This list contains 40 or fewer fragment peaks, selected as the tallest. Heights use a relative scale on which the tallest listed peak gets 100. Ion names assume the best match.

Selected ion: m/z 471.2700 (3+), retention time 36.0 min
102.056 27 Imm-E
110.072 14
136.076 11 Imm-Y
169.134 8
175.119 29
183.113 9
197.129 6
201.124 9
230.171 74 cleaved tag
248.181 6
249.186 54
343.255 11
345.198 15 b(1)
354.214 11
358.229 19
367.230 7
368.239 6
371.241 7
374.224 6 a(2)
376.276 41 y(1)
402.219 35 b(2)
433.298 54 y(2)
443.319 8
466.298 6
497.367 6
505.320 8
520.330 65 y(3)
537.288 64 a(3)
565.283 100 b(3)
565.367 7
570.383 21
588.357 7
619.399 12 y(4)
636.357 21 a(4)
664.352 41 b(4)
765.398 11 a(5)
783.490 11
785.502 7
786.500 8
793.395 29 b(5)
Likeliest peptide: [TMT6plex]-DGYVEVSGK[TMT6plex]
Match confidence: secure, 99%
Mods: a TMT 6/10/11-plex tag on the N-terminus and a TMT 6/10/11-plex tag on K9; Molecular formula: C57[13C]8H104N12[15N]2O20; Intensity explained: 68%; Bonds covered: 8 of 8; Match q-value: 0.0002; Protein match: Heat shock protein beta-8 (Hspb8, Q9JK92); Protein's organism: Mus musculus; Order not fixed by the main ion series: none

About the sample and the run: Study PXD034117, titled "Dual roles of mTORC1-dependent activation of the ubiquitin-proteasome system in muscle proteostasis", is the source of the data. Sampled organism(s): Mus musculus. Sample conditions: material: skeletal muscle. Digestion protease: trypsin. Instrument = Q Exactive HF.